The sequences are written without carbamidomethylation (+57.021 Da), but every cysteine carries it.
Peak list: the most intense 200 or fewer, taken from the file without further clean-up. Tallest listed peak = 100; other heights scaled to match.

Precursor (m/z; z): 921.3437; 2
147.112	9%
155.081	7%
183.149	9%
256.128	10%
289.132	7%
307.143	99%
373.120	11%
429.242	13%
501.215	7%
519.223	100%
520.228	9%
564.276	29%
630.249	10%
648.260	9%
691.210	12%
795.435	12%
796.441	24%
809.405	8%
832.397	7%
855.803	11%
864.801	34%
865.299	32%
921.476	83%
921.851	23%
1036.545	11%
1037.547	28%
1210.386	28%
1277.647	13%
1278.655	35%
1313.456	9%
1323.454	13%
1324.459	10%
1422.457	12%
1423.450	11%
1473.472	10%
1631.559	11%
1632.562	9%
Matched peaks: 147.112: y(1) | 155.081: internal-PG | 183.149: a(2) | 256.128: internal-PGT | 289.132: y(2)-H2O | 307.143: y(2) | 373.120: internal-PDC | 501.215: y(4)-H2O | 519.223: y(4) | 520.228: y(4) iso1 | 630.249: y(5)-H2O | 648.260: y(5) | 855.803: y(14)-H2O 2+ | 864.801: y(14) 2+ | 865.299: y(14) 2+ iso1 | 1313.456: y(10) | 1323.454: b(11) | 1324.459: b(11) iso1 | 1473.472: y(11) | 1631.559: y(13) | 1632.562: y(13) iso1
Likeliest peptide: IPGTCCDTCEEPDCK - 0.99
Modified residues: only the fixed ones; Elemental formula: C70H112N20O30S4; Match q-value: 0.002; From protein: von Willebrand factor (Vwf, Q8CIZ8); Residues: 2711-2725; Protein's organism: Mus musculus; Residues the ladder does not order: G3-T4, C6-E10, P12-D13

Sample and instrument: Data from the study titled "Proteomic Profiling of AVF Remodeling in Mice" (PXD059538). Organism: Mus musculus. Recorded for this sample: material: inferior vena cava tissue; time: postoperative day 7. The proteins had been digested by trypsin. Note that the instrument was Q Exactive HF.